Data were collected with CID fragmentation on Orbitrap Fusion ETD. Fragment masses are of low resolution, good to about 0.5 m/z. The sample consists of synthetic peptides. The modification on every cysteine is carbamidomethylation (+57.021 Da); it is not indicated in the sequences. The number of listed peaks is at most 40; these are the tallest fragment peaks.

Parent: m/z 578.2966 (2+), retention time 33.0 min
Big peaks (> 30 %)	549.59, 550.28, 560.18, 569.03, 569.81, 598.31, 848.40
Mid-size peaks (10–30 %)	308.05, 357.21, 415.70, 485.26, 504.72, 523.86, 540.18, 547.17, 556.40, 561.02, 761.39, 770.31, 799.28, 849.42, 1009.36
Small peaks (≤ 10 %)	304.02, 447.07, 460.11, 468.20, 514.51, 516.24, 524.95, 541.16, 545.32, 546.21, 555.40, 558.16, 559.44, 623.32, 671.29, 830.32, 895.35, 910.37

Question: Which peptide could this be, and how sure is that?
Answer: FCSYIQPLK
How sure: firm, 99%

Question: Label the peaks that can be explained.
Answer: y3 357.21, y4 485.26, y5 598.31, y6 761.39, y7 848.40, y8++ 504.72, b2 308.05, b4 558.16, b5 671.29, b6 799.28, b8 1009.36, y4-NH3 468.20, y7-H2O 830.32, y7-H2O++ 415.70, b4-H2O 540.18, p-H2O++ 569.03, y7 iso1 849.42

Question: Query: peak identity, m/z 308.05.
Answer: The ion at m/z 308.05 is b2, corresponding to the first 2 residues (FC), charge 1+.

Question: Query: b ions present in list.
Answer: b2, b4, b5, b6 and b8.

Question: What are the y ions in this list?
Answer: y3, y4, y5, y6, y7 and y8.